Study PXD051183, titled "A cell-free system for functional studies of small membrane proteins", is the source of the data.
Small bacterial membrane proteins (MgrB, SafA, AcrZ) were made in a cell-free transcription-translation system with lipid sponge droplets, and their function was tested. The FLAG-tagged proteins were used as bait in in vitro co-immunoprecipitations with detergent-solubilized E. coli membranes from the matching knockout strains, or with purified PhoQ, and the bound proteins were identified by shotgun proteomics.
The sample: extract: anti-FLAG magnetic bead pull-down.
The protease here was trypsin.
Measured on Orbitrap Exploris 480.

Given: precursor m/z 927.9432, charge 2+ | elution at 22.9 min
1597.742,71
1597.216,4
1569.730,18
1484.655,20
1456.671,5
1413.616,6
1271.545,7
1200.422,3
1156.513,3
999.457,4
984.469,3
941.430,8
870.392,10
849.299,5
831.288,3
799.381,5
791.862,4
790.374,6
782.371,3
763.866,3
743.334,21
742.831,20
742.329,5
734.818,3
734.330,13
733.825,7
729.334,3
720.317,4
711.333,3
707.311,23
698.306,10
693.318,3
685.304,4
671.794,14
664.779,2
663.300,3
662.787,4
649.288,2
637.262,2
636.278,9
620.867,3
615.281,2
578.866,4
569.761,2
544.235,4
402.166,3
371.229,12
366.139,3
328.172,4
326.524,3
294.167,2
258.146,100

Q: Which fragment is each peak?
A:
258.15	y3 +PAA
371.23	y4 +L
328.17	b4
742.33	b8
870.39	b9 +Q
941.43	b10 +A
1156.51	b13 +GGT
1271.55	b14 +D
636.28	b14 2+
671.79	b15 2+ +A
1413.62	b16 +A
707.31	b16 2+
1484.66	b17 +A
742.83	b17 2+
1597.74	b18 +L
799.38	b18 2+
569.76	b13-H2O 2+
662.79	b15-H2O 2+
698.31	b16-H2O 2+
733.83	b17-H2O 2+
734.33	b17-NH3 2+
790.37	b18-H2O 2+
743.33	b17 2+ iso1

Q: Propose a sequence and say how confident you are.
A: GGGRPDMAQAGGTDAAALPAA
ID confidence: firm

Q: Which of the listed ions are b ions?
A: b4, b8, b9, b10, b13, b14, b15, b16, b17 and b18.

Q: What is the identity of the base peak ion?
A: The peak at m/z 258.146 is assigned to y3, which represents the last 3 residues (PAA), charge 1+.

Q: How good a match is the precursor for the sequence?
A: m/z calculated: 927.9418. Resulting error: +1.5 ppm.